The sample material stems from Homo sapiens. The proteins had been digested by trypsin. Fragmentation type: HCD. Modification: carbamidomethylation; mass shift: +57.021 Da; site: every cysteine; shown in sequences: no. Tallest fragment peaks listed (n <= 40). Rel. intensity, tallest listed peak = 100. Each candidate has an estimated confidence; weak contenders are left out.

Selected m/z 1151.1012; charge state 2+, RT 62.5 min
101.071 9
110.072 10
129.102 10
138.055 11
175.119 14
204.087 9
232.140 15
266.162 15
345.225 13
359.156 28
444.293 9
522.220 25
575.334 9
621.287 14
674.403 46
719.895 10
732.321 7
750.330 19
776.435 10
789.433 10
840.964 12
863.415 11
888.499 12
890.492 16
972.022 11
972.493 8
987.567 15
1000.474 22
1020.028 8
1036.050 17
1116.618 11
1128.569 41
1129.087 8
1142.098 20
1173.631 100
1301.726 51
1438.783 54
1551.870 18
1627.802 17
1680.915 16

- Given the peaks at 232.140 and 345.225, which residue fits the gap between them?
  It works out to 113.085, which fits leucine or isoleucine (L/I) (residue mass 113.084).

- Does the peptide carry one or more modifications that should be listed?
  No reportable modification.

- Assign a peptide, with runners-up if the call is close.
  TEQYVELHKGEVVDVMVIGR
Posterior probability: 99%

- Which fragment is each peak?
  immonium Q 101.07 | immonium H 110.07 | y1 175.12 | y2 232.14 | internal HK 266.16 | y3 345.23 | b3 359.16 | y4 444.29 | b4 522.22 | y5 575.33 | b5 621.29 | y6 674.40 | y13++ 719.90 | b6-H2O 732.32 | b6 750.33 | y14++ 776.44 | y7 789.43 | y15++ 840.96 | b7 863.42 | y8 888.50 | y16++ 890.49 | y17++ 972.02 | y9 987.57 | b8 1000.47 | y18++ 1036.05 | y10 1116.62 | b9 1128.57 | parent-H2O++ 1142.10 | y11 1173.63 | y12 1301.73 | y13 1438.78 | y14 1551.87 | b14 1627.80 | y15 1680.92

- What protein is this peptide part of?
  Gephyrin (GPHN, Q9NQX3), residues 716 to 735.